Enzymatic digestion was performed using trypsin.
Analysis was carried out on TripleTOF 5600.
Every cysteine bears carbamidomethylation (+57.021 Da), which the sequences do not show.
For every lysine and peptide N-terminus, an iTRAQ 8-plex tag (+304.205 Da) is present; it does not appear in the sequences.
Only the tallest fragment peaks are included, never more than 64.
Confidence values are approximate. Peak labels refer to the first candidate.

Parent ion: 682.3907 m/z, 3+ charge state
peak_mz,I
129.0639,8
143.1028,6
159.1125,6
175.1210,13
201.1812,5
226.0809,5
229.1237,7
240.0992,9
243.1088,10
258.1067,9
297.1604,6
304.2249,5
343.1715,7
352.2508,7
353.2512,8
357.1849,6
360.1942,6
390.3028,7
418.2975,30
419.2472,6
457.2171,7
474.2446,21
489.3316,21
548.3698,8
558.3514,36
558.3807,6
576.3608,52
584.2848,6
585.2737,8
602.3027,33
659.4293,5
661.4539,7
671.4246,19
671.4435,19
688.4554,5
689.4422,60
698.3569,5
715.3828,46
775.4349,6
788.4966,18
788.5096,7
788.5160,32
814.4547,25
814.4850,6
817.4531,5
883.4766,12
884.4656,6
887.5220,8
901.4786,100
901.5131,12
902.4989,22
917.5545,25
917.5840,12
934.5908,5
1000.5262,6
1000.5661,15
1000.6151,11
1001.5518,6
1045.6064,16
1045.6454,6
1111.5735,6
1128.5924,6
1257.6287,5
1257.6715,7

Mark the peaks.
{"175.1210": "y1", "360.1942": "y3", "474.2446": "y4", "602.3027": "y5", "715.3828": "y6", "814.4547": "y7", "901.4786": "y8", "1000.5661": "y9", "1128.5924": "y10", "1257.6715": "y11", "418.2975": "b1", "489.3316": "b2", "576.3608": "b3", "689.4422": "b4", "788.5160": "b5", "917.5545": "b6", "1045.6064": "b7", "343.1715": "y3-NH3", "457.2171": "y4-NH3", "585.2737": "y5-NH3", "698.3569": "y6-NH3", "883.4766": "y8-H2O", "884.4656": "y8-NH3", "1111.5735": "y10-NH3", "558.3514": "b3-H2O", "671.4435": "b4-H2O", "390.3028": "a1", "548.3698": "a3", "661.4539": "a4", "240.0992": "int EQ-H2O", "243.1088": "int QN", "258.1067": "int EQ"}

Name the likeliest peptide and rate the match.
* LASIVEQVSVLQNQGR | almost certain, 99%

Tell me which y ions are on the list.
y1, y3, y4, y5, y6, y7, y8, y9, y10 and y11.

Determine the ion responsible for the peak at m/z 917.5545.
That peak, m/z 917.5545, is b6: the first 6 residues (LASIVE), charge 1+.

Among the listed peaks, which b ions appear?
b1, b2, b3, b4, b5, b6 and b7.